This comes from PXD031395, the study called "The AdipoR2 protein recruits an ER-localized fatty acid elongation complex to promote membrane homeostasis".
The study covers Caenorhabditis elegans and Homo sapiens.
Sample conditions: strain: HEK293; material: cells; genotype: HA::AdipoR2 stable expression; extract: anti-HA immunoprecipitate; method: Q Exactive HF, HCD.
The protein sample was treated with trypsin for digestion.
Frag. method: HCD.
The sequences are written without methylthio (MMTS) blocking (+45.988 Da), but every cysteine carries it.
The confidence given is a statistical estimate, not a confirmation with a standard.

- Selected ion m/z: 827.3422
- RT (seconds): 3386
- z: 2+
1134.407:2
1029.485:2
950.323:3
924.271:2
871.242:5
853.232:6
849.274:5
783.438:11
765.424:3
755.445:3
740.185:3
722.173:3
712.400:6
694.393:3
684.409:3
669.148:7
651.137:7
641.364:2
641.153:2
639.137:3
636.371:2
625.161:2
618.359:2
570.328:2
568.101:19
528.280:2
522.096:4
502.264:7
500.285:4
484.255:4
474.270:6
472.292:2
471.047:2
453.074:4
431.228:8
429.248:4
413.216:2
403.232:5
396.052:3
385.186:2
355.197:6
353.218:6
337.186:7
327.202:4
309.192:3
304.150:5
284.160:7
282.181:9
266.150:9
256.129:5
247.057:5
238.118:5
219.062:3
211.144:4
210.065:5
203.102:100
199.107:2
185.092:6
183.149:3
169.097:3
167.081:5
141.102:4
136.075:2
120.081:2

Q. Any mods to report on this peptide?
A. Modifications to report: none.

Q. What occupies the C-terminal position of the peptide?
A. Serine, i.e. S.

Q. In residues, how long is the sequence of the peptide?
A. It has 16 residues.

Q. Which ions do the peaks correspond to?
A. y2 +PS = 203.102; y3 +T = 304.150; y8 = 871.242; b2 +AP = 169.097; b3 +S = 256.129; b4 +V = 355.197; b5 +F = 502.264; b7 +PL = 712.400; b8 +A = 783.438; b10 +PC = 1029.485; y2-18 = 185.092; y8-18 = 853.232; y9-18 = 924.271; y11-18 = 1134.407; b3-18 = 238.118; b4-18 = 337.186; b5-18 = 484.255; b7-18 = 694.393; b8-18 = 765.424; a2 = 141.102; a4 = 327.202; a5 = 474.270; a7 = 684.409; a8 = 755.445; internal PL-28 = 183.149; internal TP = 199.107; internal PL = 211.144; internal PC-28 = 219.062; internal PC = 247.057; internal PSV-18 = 266.150; internal PLA = 282.181; internal PSV = 284.160; internal PCC = 396.052; internal FPLA = 429.248; internal PSVF = 431.228; internal PCCG = 453.074; internal CCGD = 471.047; internal PSVFP = 528.280; internal PCCGD = 568.101; internal PSVFPL = 641.364; internal PCCGDT = 669.148; imm. F = 120.081

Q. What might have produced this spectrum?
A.
#1 APSVFPLAPCCGDTPS (secure, 99%)

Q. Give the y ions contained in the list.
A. y2, y3 and y8.

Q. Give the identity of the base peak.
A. It is y2 at m/z 203.102: the last 2 residues (PS), charge 1+.

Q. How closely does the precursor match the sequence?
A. Calculated m/z: 827.3426; error: -0.5 ppm.

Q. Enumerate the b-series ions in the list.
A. b2, b3, b4, b5, b7, b8 and b10.